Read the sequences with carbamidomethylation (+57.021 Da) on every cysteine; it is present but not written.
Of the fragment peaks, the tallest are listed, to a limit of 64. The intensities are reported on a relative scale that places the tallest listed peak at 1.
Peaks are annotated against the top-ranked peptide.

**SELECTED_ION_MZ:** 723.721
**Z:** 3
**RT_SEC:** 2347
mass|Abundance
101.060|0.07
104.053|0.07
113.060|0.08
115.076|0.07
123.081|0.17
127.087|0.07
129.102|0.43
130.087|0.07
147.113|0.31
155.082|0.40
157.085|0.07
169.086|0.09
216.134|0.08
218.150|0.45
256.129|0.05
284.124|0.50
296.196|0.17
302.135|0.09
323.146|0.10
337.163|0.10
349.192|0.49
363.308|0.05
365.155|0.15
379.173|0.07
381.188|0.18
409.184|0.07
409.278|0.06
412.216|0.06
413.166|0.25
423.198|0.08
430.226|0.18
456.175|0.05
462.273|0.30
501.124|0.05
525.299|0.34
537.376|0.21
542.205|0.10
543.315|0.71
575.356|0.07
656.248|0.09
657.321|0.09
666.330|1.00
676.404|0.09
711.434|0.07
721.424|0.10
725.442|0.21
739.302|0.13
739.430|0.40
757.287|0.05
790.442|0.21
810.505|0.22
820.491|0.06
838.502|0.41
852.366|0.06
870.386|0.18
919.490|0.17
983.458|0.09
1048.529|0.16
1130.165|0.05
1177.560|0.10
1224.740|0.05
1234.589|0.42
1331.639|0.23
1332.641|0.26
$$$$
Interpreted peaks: 147.11 = y1 +K | 218.15 = y2 +A | 349.19 = y3 +M | 462.27 = y4 +L | 575.36 = y5 +I | 676.40 = y6 +T | 790.44 = y7 +N | 919.49 = y8 +E | 1048.53 = y9 +E | 1177.56 = y10 +E | 1234.59 = y11 +G | 1331.64 = y12 +P | 666.33 = y12 2+ | 302.14 = b3 +[Acetyl]-ATS | 430.23 = b4 +K | 543.32 = b5 +L | 739.43 = b7 +PV | 838.50 = b8 +V | 129.10 = y1-H2O | 130.09 = y1-NH3 | 657.32 = y12-H2O 2+ | 284.12 = b3-H2O | 412.22 = b4-H2O | 525.30 = b5-H2O | 721.42 = b7-H2O | 820.49 = b8-H2O | 711.43 = a7 | 810.51 = a8 | 127.09 = int(PG-CO) | 155.08 = int(PG) | 216.13 = int(SK) | 296.20 = int(PVV) | 409.28 = int(LPVV) | 413.17 = int(PGEE) | 542.21 = int(PGEEE) | 656.25 = int(PGEEEN) | 104.05 = Imm-M | 1332.64 = y12 isotope
Peptide candidates: {"[Acetyl]-ATSKLPVVPGEEENTILMAK": "near certain, 99%"}
Monoisotopic mass: 2168.1399 Da | Bond coverage: 16 of 19 | Protein: Interferon-inducible GTPase 5 (IRGC, Q6NXR0) | Taxon: Homo sapiens | Order not shown by the fragments: A1-S3, P6-V7

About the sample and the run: organism=Homo sapiens. The sample: material: ejaculated spermatozoa. The protease used was trypsin. Fragmentation | HCD.